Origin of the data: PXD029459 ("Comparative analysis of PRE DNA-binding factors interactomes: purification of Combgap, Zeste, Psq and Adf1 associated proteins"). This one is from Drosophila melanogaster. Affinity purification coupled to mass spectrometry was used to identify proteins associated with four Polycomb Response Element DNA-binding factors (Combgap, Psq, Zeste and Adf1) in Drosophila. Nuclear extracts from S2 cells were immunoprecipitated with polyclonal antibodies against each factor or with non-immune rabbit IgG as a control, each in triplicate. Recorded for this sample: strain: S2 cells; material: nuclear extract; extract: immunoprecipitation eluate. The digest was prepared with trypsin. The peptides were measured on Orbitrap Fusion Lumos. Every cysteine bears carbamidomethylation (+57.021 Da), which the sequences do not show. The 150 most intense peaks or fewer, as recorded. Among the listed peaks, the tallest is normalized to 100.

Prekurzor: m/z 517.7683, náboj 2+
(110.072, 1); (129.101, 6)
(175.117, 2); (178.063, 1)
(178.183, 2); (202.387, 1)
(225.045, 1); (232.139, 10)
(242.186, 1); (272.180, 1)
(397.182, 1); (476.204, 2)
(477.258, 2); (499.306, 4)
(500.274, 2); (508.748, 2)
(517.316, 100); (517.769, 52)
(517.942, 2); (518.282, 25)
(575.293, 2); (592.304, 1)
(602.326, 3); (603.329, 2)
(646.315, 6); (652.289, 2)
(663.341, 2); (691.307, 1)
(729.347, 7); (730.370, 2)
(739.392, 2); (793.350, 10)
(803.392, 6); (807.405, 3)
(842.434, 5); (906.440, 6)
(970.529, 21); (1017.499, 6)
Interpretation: KLM[+15.9949]AVEDGR (99%)
Theoretical neutral mass: 1033.5226 Da
Matched intensity: 36%
Cleavages seen: 6 of 8
Fragment matches: 175.117 [y1], 232.139 [y2], 242.186 [b2], 397.182 [y7 2+], 476.204 [y4], 517.769 [prec 2+], 646.315 [y6], 729.347 [y7-CH4SO], 739.392 [b7-CH4SO], 793.350 [y7], 803.392 [b7], 842.434 [y8-CH4SO], 906.440 [y8]